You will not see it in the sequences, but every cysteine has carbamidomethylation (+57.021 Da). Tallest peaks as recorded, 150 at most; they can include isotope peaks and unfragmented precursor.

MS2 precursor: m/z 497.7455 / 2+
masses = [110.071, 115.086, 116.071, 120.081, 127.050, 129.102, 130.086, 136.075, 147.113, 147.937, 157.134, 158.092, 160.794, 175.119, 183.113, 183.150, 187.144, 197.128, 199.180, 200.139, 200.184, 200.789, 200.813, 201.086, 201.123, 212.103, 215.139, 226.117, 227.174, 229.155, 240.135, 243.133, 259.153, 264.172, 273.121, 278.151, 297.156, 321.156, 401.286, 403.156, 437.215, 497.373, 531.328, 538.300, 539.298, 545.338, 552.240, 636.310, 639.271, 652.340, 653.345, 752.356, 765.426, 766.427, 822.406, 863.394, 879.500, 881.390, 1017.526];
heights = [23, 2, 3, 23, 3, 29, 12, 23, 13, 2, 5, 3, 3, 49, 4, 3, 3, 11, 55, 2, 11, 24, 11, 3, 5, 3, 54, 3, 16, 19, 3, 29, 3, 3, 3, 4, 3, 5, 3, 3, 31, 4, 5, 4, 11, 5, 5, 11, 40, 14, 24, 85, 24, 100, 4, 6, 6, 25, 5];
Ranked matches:
1) LELSDFDR [near certain]
Elemental formula: C43H67N11O16
Monoisotopic mass: 993.4767 Da
Matched intensity: 41%
Measured neutral mass: 993.476 Da
Ions assigned:
  120.08 imm(F)
  158.09 y1-17
  175.12 y1
  183.11 internal-LS-18
  201.12 internal-LS
  215.14 a2
  243.13 b2
  273.12 y2-17
  437.22 y3
  552.24 y4
  639.27 y5
  752.36 y6
  863.39 y7-18
  881.39 y7

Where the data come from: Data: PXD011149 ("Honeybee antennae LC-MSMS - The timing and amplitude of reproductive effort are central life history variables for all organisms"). The sample was taken from Apis mellifera. Proteins were digested with trypsin. Tandem mass spectra were obtained on Q Exactive.